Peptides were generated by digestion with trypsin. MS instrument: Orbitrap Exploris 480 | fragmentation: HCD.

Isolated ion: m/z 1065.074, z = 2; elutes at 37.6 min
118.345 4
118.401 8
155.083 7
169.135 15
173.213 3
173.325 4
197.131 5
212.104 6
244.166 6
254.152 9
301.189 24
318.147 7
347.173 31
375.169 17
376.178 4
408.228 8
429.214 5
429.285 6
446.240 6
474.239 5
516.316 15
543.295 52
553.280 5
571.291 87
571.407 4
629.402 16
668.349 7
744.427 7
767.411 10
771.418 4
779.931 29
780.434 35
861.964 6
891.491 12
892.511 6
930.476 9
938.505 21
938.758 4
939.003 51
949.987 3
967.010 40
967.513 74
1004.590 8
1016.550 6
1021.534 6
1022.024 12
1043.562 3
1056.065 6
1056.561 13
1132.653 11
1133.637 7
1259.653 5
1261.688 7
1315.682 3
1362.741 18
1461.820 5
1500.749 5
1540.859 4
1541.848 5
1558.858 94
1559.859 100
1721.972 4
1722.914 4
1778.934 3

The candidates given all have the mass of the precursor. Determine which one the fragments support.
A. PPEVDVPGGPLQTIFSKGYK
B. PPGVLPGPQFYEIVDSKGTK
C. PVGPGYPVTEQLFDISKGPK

C, which is PVGPGYPVTEQLFDISKGPK. How many b and y ions match? 1 for A, 2 for B and 25 for C.

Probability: 0.99
Ion assignments:
155.083 → int(GP)
169.135 → a2
197.131 → b2
212.104 → int(GPG)
244.166 → y2
254.152 → b3
301.189 → y3
318.147 → int(PGY)
375.169 → int(GPGY)
408.228 → b5
429.285 → y4
516.316 → y5
543.295 → a6
553.280 → b6-H2O
571.291 → b6
629.402 → y6
668.349 → b7
744.427 → y7
767.411 → b8
771.418 → y14-NH3^2
779.931 → y14^2
780.434 → y14^2+i
891.491 → y8
938.505 → y17^2
967.010 → y18^2
967.513 → y18^2+i
1004.590 → y9
1016.550 → y19^2
1056.065 → prec-H2O^2
1056.561 → prec-NH3^2
1132.653 → y10
1261.688 → y11
1362.741 → y12
1461.820 → y13
1500.749 → b14
1540.859 → y14-H2O
1541.848 → y14-NH3
1558.858 → y14
1559.859 → y14+i
1778.934 → y16